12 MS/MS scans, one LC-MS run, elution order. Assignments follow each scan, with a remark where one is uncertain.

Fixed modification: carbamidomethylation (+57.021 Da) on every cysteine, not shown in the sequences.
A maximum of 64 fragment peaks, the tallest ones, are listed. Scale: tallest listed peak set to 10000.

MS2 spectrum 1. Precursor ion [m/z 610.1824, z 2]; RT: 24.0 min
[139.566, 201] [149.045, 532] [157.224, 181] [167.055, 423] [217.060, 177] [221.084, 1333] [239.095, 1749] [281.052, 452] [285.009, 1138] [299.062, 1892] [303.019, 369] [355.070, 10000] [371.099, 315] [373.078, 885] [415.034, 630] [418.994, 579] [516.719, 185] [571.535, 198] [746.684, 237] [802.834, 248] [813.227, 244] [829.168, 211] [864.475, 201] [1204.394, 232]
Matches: unknown
Precursor neutral mass: 1218.350 Da

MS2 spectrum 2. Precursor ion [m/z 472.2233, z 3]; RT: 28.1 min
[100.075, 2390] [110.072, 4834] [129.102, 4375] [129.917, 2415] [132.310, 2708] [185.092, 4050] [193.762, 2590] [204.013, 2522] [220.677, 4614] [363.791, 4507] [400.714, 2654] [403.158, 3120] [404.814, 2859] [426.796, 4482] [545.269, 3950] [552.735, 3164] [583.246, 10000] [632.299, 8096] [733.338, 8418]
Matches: {"DPGGAGGAVTSSSHSK": "90%"}
Intensity explained: 53%
Cleavages seen: 4 of 15
Source protein: Protein FAM83H (Fam83h, Q148V8)
Precursor neutral mass: 1413.648 Da
Fragment assignments: 110.072: immonium H; 129.102: y1-H2O; 185.092: a2; 545.269: y5; 583.246: b8; 632.299: y6; 733.338: y7

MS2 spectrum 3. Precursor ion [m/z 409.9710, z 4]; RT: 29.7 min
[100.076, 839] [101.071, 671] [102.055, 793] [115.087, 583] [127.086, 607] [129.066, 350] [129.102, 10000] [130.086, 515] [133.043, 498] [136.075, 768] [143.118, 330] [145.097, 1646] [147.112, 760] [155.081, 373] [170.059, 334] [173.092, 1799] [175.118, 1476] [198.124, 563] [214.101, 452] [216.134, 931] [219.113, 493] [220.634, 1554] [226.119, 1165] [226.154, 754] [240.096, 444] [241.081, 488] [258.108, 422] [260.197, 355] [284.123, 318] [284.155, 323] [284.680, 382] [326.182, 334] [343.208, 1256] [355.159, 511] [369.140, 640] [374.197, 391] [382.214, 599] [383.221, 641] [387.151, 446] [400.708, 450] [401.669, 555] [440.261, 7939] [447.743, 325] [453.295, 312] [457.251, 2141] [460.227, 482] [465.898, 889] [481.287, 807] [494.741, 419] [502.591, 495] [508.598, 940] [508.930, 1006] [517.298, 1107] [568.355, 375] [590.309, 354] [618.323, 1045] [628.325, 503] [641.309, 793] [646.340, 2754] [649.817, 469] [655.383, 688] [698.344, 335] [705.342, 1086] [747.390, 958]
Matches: {"LKPQEEEQSKPPAR": "99%"}
Intensity explained: 36%
Cleavages seen: 8 of 13
Source protein: DNA ligase 1 (Lig1, P37913)
Precursor neutral mass: 1635.855 Da
Fragment assignments: 101.071: immonium Q; 102.055: immonium E; 175.118: y1; 220.634: y4++; 284.680: y5++; 326.182: y3-NH3; 343.208: y3; 355.159: int. PQE; 369.140: int. QEE-H2O; 383.221: y7-H2O++; 387.151: int. QEE; 440.261: y4; 447.743: y8-H2O++; 465.898: y12+++; 508.598: y13+++; 508.930: y13+++ isotope; 568.355: y5; 590.309: b10-H2O++; 641.309: y11-NH3++; 649.817: y11++; 655.383: y6; 698.344: y12++

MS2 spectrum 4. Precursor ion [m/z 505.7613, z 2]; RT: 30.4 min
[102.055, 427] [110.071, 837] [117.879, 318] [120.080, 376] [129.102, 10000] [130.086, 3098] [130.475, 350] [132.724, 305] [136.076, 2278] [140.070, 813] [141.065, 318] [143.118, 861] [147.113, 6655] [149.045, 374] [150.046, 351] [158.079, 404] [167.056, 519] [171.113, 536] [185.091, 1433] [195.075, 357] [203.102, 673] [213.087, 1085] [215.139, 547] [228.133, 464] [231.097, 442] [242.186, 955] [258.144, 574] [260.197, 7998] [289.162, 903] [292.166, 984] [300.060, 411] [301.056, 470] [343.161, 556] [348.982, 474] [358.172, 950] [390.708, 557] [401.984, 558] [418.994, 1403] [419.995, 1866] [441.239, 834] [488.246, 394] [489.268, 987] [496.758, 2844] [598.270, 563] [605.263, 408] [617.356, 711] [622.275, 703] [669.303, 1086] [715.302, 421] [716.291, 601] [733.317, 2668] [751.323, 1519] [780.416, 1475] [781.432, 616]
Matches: {"ETYKNDIK": "99%"}
Intensity explained: 69%
Cleavages seen: 6 of 7
Source protein: LINE-1 type transposase domain-containing protein 1 (L1td1, Q587J6)
Precursor neutral mass: 1009.508 Da
Fragment assignments: 102.055: a1; 129.102: y1-H2O; 130.086: y1-NH3; 136.076: immonium Y; 147.113: y1; 203.102: a2; 213.087: b2-H2O; 231.097: b2; 242.186: y2-H2O; 260.197: y2; 292.166: int. YK; 343.161: int. NDI; 358.172: int. KND; 441.239: y7++; 489.268: y4; 496.758: parent-H2O++; 617.356: y5; 733.317: b6-H2O; 751.323: b6; 780.416: y6

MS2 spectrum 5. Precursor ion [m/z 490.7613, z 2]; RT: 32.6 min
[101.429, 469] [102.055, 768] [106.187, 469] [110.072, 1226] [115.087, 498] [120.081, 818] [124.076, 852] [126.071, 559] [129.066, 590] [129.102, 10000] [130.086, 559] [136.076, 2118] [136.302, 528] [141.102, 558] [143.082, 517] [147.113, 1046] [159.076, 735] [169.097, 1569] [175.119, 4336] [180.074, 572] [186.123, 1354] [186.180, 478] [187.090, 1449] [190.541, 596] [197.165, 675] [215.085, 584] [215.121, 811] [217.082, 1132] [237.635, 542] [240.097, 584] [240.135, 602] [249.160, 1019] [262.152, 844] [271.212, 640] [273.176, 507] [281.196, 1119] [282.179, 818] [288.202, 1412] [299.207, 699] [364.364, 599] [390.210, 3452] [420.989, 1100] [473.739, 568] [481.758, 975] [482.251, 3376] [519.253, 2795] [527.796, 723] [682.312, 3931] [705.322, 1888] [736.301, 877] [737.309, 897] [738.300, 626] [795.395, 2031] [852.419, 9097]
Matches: {"KGLYEGTGR": "99%"}
Intensity explained: 51%
Cleavages seen: 6 of 8
Precursor neutral mass: 979.508 Da
Fragment assignments: 102.055: immonium E; 136.076: immonium Y; 159.076: int. GT; 169.097: b2-NH3; 175.119: y1; 186.123: b2; 271.212: a3; 281.196: b3-H2O; 282.179: b3-NH3; 299.207: b3; 390.210: y4; 481.758: parent-H2O++; 482.251: parent-NH3++; 519.253: y5; 682.312: y6; 795.395: y7; 852.419: y8

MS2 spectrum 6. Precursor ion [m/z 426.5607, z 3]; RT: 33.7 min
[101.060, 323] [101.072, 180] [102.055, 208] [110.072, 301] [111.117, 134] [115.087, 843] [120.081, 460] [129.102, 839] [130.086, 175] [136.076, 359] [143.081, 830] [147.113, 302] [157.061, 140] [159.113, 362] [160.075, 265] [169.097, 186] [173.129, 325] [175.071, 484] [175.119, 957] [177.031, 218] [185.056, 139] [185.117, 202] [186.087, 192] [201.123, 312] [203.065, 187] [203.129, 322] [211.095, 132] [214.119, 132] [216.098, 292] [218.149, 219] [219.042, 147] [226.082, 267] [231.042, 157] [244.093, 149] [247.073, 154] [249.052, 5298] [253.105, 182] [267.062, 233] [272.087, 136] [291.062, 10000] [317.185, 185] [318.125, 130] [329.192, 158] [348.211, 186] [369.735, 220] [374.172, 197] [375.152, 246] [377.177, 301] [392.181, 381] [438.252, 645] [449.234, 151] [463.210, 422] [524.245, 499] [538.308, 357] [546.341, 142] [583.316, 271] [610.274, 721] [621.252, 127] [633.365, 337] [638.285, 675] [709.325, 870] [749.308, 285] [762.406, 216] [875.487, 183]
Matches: {"DSSLLESDKKR": "90%"}
Intensity explained: 12%
Cleavages seen: 6 of 10
Source protein: Nuclear valosin-containing protein-like (Nvl, Q9DBY8)
Precursor neutral mass: 1276.660 Da
Fragment assignments: 102.055: immonium E; 175.071: a2; 175.119: y1; 185.056: b2-H2O; 203.065: b2; 272.087: b3-H2O; 317.185: y5++; 438.252: y7++; 538.308: y9++; 546.341: y4; 633.365: y5; 762.406: y6; 875.487: y7
Another precursor seems to contribute: AAANFSDR, 2+, precursor 426.20. Ions: 143.081: b2; 214.119: b3; 377.177: y3; 524.245: y4; 638.285: y5; 709.325: y6

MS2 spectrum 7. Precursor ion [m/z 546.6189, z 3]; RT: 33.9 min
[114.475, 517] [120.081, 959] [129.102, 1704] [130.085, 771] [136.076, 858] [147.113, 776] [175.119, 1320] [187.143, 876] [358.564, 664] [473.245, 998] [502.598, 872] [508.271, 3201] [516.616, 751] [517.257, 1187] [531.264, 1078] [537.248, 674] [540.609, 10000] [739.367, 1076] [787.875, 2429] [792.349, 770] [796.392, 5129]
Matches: unidentified
Precursor neutral mass: 1636.835 Da

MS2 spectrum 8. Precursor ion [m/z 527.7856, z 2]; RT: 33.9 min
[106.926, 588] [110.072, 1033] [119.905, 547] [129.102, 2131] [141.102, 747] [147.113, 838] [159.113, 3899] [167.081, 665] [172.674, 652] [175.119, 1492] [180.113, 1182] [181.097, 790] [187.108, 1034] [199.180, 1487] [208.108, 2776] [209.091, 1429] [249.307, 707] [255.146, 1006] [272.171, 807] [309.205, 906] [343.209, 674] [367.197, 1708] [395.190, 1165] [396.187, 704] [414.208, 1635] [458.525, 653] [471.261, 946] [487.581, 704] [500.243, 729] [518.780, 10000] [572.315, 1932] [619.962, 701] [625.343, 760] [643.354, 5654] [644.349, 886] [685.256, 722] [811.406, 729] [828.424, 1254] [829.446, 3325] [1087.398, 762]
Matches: {"QPSVATQAPR": "99%"}
Intensity explained: 60%
Cleavages seen: 6 of 9
Source protein: Nuclear receptor subfamily 0 group B member 1 (Nr0b1, Q61066)
Precursor neutral mass: 1053.557 Da
Fragment assignments: 159.113: int. SV-CO; 175.119: y1; 187.108: int. SV; 208.108: b2-H2O; 209.091: b2-NH3; 255.146: y2-NH3; 272.171: y2; 343.209: y3; 395.190: b4-NH3; 518.780: parent-H2O++; 572.315: y5; 625.343: y6-H2O; 643.354: y6; 829.446: y8

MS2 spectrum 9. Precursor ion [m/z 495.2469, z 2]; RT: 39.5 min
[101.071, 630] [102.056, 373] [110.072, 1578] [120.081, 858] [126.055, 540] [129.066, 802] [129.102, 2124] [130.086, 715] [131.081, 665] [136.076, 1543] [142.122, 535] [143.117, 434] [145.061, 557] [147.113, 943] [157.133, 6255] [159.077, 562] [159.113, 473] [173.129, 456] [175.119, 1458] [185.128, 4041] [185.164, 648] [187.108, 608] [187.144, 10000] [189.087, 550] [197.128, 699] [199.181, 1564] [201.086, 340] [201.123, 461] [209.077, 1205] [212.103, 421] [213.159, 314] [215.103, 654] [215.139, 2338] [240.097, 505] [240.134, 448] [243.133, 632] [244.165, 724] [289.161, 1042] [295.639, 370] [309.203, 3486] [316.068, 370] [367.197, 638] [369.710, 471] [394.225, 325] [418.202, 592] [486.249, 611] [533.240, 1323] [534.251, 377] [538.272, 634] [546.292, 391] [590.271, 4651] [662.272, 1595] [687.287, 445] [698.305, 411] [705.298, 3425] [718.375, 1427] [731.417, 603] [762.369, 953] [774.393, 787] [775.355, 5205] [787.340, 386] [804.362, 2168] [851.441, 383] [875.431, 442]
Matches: {"TILEDENR": "99%"}
Intensity explained: 29%
Cleavages seen: 5 of 7
Source protein: Low-density lipoprotein receptor (Ldlr, P35951)
Precursor neutral mass: 988.479 Da
Fragment assignments: 102.056: immonium E; 175.119: y1; 187.144: a2; 197.128: b2-H2O; 215.139: b2; 289.161: y2; 418.202: y3; 662.272: y5; 775.355: y6

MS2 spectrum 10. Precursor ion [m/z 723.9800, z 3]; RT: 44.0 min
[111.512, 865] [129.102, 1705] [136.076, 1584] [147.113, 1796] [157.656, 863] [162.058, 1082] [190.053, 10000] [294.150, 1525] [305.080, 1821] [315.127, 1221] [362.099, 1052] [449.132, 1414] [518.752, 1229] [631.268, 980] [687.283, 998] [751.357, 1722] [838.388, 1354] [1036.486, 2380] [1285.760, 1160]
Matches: {"(ac)-M(ox)DGSGEQLGSGGPTSSEQIM(ox)K": "90%"}
Intensity explained: 81%
Cleavages seen: 9 of 20
Precursor neutral mass: 2168.918 Da
Fragment assignments: 129.102: y1-H2O; 147.113: y1; 162.058: a1; 190.053: b1; 294.150: y2; 305.080: b2; 315.127: int. GEQ; 362.099: b3; 449.132: b4; 518.752: y9++; 751.357: y6; 838.388: y7; 1036.486: y9

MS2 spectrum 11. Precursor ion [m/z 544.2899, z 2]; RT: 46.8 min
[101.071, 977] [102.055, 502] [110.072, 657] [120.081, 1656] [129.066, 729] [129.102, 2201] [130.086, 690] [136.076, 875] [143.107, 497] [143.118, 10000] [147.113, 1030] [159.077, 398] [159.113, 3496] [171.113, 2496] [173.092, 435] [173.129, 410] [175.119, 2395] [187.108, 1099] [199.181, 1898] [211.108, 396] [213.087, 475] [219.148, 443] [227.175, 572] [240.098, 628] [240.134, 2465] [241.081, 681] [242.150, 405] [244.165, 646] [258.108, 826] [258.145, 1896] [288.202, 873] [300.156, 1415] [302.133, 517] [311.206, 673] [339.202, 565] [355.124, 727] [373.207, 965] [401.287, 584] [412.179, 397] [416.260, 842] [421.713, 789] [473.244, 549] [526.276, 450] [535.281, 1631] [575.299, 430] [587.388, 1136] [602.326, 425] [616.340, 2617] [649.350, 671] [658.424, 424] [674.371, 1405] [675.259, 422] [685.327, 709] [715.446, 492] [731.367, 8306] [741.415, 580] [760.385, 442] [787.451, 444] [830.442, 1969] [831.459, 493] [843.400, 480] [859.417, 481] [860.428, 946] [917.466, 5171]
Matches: {"GISVDAEQIR": "99%"}
Intensity explained: 61%
Cleavages seen: 7 of 9
Source protein: HEAT repeat-containing protein 1 (Heatr1, G3X9B1)
Precursor neutral mass: 1086.565 Da
Fragment assignments: 101.071: immonium Q; 102.055: immonium E; 143.118: a2; 159.113: int. SV-CO; 171.113: b2; 175.119: y1; 187.108: int. SV; 240.098: int. EQ-H2O; 240.134: b3-H2O; 242.150: int. QI; 258.108: int. EQ; 258.145: b3; 288.202: y2; 302.133: int. SVD; 339.202: b4-H2O; 416.260: y3; 535.281: parent-H2O++; 616.340: y5; 731.367: y6; 830.442: y7; 917.466: y8

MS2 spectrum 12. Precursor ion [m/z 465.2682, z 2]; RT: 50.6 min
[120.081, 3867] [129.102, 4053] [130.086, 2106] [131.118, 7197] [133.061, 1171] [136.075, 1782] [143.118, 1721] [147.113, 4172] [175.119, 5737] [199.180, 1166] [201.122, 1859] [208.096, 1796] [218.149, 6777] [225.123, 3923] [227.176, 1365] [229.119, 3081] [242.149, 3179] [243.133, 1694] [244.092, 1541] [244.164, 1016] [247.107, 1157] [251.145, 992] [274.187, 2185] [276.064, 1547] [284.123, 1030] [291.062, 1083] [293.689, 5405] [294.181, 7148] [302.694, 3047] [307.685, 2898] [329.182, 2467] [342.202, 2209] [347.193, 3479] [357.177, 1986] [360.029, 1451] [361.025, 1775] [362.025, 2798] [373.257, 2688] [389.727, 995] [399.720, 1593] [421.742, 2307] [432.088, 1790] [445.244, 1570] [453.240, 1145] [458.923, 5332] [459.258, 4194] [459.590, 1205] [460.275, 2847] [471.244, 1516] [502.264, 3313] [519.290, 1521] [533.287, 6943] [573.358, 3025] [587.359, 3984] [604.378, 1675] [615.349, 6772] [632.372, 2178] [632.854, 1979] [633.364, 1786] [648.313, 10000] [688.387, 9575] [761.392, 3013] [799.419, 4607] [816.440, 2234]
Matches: {"LQDLLEAK": "99%"}
Intensity explained: 32%
Cleavages seen: 7 of 7
Source protein: Protein CIP2A (Cip2a, Q8BWY9)
Precursor neutral mass: 928.522 Da
Fragment assignments: 129.102: y1-H2O; 130.086: y1-NH3; 147.113: y1; 201.122: y2-NH3; 218.149: y2; 225.123: b2-NH3; 242.149: b2; 329.182: a3; 342.202: int. DLL; 347.193: y3; 357.177: b3; 399.720: y7-H2O++; 460.275: y4; 471.244: int. DLLE; 573.358: y5; 688.387: y6; 799.419: y7-NH3; 816.440: y7

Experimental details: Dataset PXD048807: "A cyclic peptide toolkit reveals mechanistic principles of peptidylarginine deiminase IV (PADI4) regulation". Organism of origin: Mus musculus. Streptavidin pull-down with biotinylated peptides, short SDS-PAGE run, in-gel reduction/alkylation and trypsin digestion; nanoLC C18 60 min gradient, Q Exactive Plus DDA top20; Proteome Discoverer label-free quantification. Experimental condition: strain: E14 mouse embryonic stem cells; material: cell lysate; genotype: stable expression of human PADI4; extract: cyclic peptide pull-down. Protein cleavage by trypsin. Frag. method: HCD.